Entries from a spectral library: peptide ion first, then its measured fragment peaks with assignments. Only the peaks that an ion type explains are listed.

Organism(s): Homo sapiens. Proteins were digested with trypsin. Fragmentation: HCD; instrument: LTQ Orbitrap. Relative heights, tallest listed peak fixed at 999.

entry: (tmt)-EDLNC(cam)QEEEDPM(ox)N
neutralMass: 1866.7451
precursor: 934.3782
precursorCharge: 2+
mz_array: [101.070,102.054,216.097,230.170,262.085,280.096,313.151,359.213,360.123,377.149,428.179,474.237,492.176,587.324,701.365,861.396,989.453,1090.499,1118.500,1247.535,1376.572,1491.605]
intensity_array: [35,181,50,499,42,308,360,53,87,999,62,383,159,236,300,235,230,80,321,197,77,353]
ann: ["imm Q","imm E","y2-CH4SO","tag ion","y2-H2O","y2","y3-CH4SO","b1","y3-NH3","y3","y4-CH4SO","b2","y4","b3","b4","b5","b6","a7","b7","b8","b9","b10"]
Reliability: high

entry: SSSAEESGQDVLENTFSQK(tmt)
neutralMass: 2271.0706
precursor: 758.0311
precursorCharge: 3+
mz_array: [101.071,102.055,120.081,147.076,157.060,159.076,173.091,175.071,188.102,198.087,201.087,215.102,215.139,216.098,230.170,241.082,243.134,244.093,252.670,259.093,270.108,273.119,288.119,301.115,315.130,333.140,357.176,376.275,388.146,411.239,417.161,434.186,444.173,458.224,462.183,486.323,487.307,504.333,573.215,573.356,574.337,591.224,591.365,678.256,738.434,839.482,935.509,936.506,953.524,978.364,1064.557,1065.546,1077.433,1082.563,1177.640,1178.629,1195.650]
intensity_array: [17,64,248,45,56,52,16,58,37,62,72,20,19,79,155,40,73,215,32,77,15,51,60,56,104,19,46,519,97,42,50,19,65,27,48,18,74,355,40,31,56,60,999,40,388,148,78,97,139,99,51,99,53,67,42,61,51]
ann: ["imm Q","imm E","imm F","a2","b2-H2O","internal SA","internal AE-CO","b2","internal NT-CO","internal NT-H2O","internal AE","internal DV","internal LE-CO","internal NT","tag ion","internal EE-H2O","internal LE","b3-H2O","y2^2+","internal EE","internal SAE-H2O","internal SGQ","internal SAE","internal GQD","b4-H2O","b4","internal LEN","y1","internal SGQD","y5-H2O^2+","internal SAEE","a5","b5-H2O","internal LENT","b5","y2-H2O","y2-NH3","y2","b6-H2O","y3-H2O","y3-NH3","b6","y3","b7","y4","y5","y6-H2O","y6-NH3","y6","b10","y7-H2O","y7-NH3","b11","y7","y8-H2O","y8-NH3","y8"]
Reliability: high

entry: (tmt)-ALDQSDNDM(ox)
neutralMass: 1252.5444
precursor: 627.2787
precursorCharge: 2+
mz_array: [101.071,102.055,166.053,185.056,203.066,217.082,229.118,230.077,230.170,244.093,263.070,273.213,281.080,301.207,378.096,386.296,395.123,414.291,529.318,629.381,657.377,716.414,727.384,744.408,841.426,842.413,859.436,945.481,955.467,956.451,973.478,1070.490,1071.482,1088.503]
intensity_array: [35,45,439,39,41,128,29,41,225,30,101,80,250,322,29,59,30,299,999,88,533,78,45,205,49,50,422,47,24,42,155,42,86,218]
ann: ["imm Q","y1-CH4SO","y1","internal SD-H2O","internal SD","y2-CH4SO","internal LD","internal DN","tag ion","internal DQ","y2-H2O","a1","y2","b1","y3-NH3","a2","y3","b2","b3","a4","b4","a5","b5-NH3","b5","b6-H2O","b6-NH3","b6","a7","b7-H2O","b7-NH3","b7","b8-H2O","b8-NH3","b8"]
Reliability: high